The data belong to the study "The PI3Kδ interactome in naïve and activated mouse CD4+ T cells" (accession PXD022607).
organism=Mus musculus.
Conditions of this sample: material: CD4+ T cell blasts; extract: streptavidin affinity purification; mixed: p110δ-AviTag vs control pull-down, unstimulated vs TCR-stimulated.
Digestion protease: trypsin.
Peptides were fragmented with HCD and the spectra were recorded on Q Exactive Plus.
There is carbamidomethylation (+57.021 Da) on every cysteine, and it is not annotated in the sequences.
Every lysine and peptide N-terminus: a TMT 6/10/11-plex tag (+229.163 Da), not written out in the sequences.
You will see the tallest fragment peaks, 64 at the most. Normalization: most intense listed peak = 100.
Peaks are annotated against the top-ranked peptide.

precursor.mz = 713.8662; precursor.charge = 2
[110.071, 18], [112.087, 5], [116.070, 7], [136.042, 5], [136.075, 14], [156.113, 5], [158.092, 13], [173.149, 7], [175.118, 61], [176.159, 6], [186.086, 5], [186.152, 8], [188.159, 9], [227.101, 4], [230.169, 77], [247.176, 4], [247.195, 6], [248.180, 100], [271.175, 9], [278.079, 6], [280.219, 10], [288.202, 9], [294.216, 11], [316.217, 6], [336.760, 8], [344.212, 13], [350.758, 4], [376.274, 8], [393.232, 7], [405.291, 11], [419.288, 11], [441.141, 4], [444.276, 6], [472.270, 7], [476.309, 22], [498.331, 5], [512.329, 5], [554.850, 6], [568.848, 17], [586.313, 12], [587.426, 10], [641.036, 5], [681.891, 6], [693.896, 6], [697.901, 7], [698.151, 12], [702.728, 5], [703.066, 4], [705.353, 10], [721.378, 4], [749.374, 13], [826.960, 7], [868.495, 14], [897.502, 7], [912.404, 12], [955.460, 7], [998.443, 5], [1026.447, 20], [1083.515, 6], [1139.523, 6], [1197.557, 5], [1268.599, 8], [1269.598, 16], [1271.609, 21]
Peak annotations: {"y1 +R": 175.12, "y2 +L": 288.20, "y7": 955.46, "y8 +Q": 1083.52, "b1 +N": 344.21, "b2 +Q": 472.27, "b3 +N": 586.31, "b4 +Y": 749.37, "b5 +M[Dioxidation]": 912.40, "b6 +N": 1026.45, "b7 +I": 1139.52, "y1-NH3": 158.09, "y2-NH3": 271.18, "a1": 316.22, "a2": 444.28, "a4": 721.38, "parent-NH3++": 705.35, "int. NYM[Dioxidation]": 441.14, "immonium R-NH3": 112.09, "immonium Y": 136.08, "tag ion": 230.17}
Candidate: NQNYM[Dioxidation]NILR
Probability correct: 0.90
Formula: C57[13C]4H100N17[15N]O19S; Calculated mass: 1425.7237 Da; Matched intensity: 41%; Bonds covered: 8 of 8; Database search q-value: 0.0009; Protein: Phosphatidylinositol 3,4,5-trisphosphate 5-phosphatase 1 (Inpp5d, Q9ES52); Location: 556-564; Order not fixed by the main ion series: none